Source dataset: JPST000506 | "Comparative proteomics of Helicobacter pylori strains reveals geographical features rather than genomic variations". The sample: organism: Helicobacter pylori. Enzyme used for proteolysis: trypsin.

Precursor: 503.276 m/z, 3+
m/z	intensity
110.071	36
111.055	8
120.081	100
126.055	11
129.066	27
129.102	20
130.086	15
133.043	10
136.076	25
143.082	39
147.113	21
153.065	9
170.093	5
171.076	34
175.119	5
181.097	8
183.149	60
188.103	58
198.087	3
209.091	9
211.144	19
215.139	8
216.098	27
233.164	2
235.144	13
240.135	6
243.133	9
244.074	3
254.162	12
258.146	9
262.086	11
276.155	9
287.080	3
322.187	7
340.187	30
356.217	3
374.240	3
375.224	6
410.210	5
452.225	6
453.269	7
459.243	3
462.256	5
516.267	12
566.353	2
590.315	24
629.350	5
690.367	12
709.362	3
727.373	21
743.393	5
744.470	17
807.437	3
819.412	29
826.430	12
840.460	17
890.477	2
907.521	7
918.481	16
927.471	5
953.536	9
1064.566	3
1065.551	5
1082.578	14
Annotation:
* 147.113 = y1
* 276.155 = y2
* 375.224 = y3
* 590.315 = y5
* 727.373 = y6
* 840.460 = y7
* 953.536 = y8
* 1082.578 = y9
* 216.098 = b2
* 129.102 = y1-H2O
* 130.086 = y1-NH3
* 258.146 = y2-H2O
* 709.362 = y6-H2O
* 1064.566 = y9-H2O
* 1065.551 = y9-NH3
* 198.087 = b2-H2O
* 188.103 = a2
* 340.187 = internal PIE
* 356.217 = internal IEI
* 452.225 = internal HSQV
* 453.269 = internal PIEI
* 566.353 = internal PIEIL
* 110.071 = immonium H
Proposed peptide: NTPIEILHSQVEK (near certain, 99%)
Formula: C66H110N18O22
Monoisotopic mass: 1506.8042 Da
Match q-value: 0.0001
From protein: Transcription termination/antitermination protein NusG (nusG, P55976)
Protein positions: 162-174
Neutral mass: 1506.806 Da